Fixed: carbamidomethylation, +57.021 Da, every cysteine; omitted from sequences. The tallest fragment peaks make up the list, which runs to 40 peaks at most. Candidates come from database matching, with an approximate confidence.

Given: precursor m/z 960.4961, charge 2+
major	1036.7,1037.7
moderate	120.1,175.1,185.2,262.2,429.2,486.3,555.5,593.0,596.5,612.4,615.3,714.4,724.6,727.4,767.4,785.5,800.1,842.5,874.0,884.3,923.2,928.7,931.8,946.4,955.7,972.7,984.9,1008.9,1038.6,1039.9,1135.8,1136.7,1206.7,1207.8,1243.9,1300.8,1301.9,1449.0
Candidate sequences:
1. VADADGGQAVPLVYFELR (90%)
Modifications: none
Formula: C87H134N22O27
Theoretical neutral mass: 1918.9789 Da
Precursor mass error: -0.6 ppm
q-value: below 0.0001
Protein: Uncharacterized protein (TGME49_284620, S8FB83)
Location: 1814-1831
Organism: Toxoplasma gondii
Order not shown by the fragments: V1-D5, G6-Q8, P11-V13, Y14-L17
Fragment ions: 120.1 [immonium F] | 175.1 [y1] | 714.4 [b8] | 727.4 [y5] | 767.4 [b9-H2O] | 785.5 [b9] | 1036.7 [y8] | 1037.7 [y8 13C] | 1135.8 [y9] | 1136.7 [y9 13C] | 1206.7 [y10] | 1207.8 [y10 13C] | 1449.0 [y13]

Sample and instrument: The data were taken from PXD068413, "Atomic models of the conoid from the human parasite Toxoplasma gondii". The sample material stems from Toxoplasma gondii. Digested with trypsin. The measurements were made on Orbitrap Eclipse. Fragment m/z values are accurate only to about 0.5.